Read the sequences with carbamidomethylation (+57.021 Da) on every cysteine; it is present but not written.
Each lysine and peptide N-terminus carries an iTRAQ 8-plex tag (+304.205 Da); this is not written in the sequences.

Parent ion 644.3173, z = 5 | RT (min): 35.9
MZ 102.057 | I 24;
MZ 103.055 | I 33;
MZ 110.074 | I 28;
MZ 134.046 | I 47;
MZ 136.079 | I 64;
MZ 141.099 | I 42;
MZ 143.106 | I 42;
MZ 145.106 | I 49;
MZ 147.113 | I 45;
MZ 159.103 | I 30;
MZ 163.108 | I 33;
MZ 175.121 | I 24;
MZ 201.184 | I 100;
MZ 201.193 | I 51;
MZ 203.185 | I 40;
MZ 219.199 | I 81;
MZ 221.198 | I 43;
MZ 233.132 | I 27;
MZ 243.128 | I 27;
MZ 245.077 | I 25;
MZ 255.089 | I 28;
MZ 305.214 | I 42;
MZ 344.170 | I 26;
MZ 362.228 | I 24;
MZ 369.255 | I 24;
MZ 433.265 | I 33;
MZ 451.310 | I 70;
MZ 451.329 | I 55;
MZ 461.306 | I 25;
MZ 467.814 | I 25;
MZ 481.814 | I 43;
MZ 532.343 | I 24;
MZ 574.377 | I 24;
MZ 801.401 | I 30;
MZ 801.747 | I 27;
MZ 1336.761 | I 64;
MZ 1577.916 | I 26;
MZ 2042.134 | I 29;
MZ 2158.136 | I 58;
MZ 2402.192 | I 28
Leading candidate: KEEKVEEEEDEDFGMSLFD (possible)
Fragment ions:
134.046  y1
369.255  b1^2+
801.401  b12^3+
2158.136  b10
2402.192  b12

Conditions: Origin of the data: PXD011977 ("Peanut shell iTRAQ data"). The sample was obtained from Arachis hypogaea. Experimental condition: run type: fraction series; material: shell; extract: high-pH reversed-phase peptide fraction; itraq channels: mixed treatment conditions. The peptides result from digestion with trypsin. Mass spectrometer: TripleTOF 5600.